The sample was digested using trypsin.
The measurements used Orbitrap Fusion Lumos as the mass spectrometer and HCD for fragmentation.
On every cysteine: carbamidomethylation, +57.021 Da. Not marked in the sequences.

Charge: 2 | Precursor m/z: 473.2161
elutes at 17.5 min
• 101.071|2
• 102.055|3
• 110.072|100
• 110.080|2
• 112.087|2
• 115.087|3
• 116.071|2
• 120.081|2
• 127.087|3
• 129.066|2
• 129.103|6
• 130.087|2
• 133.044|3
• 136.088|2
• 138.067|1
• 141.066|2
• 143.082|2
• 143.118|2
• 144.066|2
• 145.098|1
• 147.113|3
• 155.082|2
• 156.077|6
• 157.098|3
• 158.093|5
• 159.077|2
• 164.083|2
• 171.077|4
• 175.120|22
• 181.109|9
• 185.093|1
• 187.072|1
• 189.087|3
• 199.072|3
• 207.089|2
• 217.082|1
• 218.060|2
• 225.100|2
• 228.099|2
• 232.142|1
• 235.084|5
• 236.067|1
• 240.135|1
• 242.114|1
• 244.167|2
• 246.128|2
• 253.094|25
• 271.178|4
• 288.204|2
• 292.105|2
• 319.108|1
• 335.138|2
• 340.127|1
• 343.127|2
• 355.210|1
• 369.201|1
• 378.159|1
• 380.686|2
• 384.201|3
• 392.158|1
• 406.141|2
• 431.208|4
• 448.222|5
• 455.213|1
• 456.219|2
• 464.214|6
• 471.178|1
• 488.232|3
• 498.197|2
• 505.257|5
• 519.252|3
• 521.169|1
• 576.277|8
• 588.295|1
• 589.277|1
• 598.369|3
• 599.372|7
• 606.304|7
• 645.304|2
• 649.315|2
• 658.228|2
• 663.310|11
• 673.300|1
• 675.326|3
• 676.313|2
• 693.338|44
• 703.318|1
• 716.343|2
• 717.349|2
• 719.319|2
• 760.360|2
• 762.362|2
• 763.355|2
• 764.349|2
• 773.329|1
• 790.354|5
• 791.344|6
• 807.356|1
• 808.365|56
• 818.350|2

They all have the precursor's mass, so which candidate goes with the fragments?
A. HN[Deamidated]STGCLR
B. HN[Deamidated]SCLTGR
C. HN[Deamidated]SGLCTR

Option A, HN[Deamidated]STGCLR.

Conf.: high, 99%
Identified fragments:
110.072 → H immonium
112.087 → R-NH3 immonium
133.044 → C(cam) immonium
141.066 → int(TG-H2O)
158.093 → y1-NH3
159.077 → int(TG)
171.077 → int(ST-H2O)
175.120 → y1
189.087 → int(ST)
218.060 → int(GC)
225.100 → a2
235.084 → b2-H2O
236.067 → b2-NH3
253.094 → b2
271.178 → y2-NH3
288.204 → y2
319.108 → int(TGC)
340.127 → b3
406.141 → int(STGC)
431.208 → y3-NH3
464.214 → precursor-H2O^2+
488.232 → y4-NH3
498.197 → b5
505.257 → y4
588.295 → y5-H2O
589.277 → y5-NH3
606.304 → y5
658.228 → b6
675.326 → y6-H2O
676.313 → y6-NH3
693.338 → y6
790.354 → y7-H2O
791.344 → y7-NH3
808.365 → y7